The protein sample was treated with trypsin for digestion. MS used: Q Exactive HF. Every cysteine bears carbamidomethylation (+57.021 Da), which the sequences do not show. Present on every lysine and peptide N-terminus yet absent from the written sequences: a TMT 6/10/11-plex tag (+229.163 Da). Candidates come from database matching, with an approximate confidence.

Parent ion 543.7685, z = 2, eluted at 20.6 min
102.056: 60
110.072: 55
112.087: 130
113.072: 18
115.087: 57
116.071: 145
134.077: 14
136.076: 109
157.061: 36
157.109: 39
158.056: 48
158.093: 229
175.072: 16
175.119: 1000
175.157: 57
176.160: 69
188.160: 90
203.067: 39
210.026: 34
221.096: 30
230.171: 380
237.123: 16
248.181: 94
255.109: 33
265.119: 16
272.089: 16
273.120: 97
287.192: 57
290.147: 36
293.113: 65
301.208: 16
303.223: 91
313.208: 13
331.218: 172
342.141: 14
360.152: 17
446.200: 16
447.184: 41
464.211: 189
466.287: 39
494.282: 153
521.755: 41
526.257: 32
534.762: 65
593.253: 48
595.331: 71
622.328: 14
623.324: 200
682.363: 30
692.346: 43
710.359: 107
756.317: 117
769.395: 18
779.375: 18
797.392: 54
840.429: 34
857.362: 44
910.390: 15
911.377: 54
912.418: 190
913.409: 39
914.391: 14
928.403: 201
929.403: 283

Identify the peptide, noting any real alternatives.
  TYESSDR (firm, 99%)

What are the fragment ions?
{"102.056": "imm. E", "112.087": "imm. R-NH3", "136.076": "imm. Y", "157.061": "int SS-H2O", "157.109": "y1-H2O", "158.093": "y1-NH3", "175.072": "int SS", "175.119": "y1", "203.067": "int SD", "230.171": "cleaved tag", "265.119": "int YE-CO", "273.120": "y2-NH3", "290.147": "y2", "293.113": "int YE", "303.223": "a1", "331.218": "b1", "360.152": "y3-NH3", "446.200": "y4-H2O", "447.184": "y4-NH3", "464.211": "y4", "466.287": "a2", "494.282": "b2", "534.762": "precursor-H2O++", "593.253": "y5", "595.331": "a3", "623.324": "b3", "682.363": "a4", "692.346": "b4-H2O", "710.359": "b4", "756.317": "y6", "769.395": "a5", "779.375": "b5-H2O", "797.392": "b5", "912.418": "b6"}

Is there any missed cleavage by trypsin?
No missed cleavages.

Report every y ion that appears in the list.
y1, y2, y4, y5 and y6.

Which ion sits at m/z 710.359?
The ion observed at m/z 710.359 is b4. It represents the first 4 residues (TYES), charge 1+.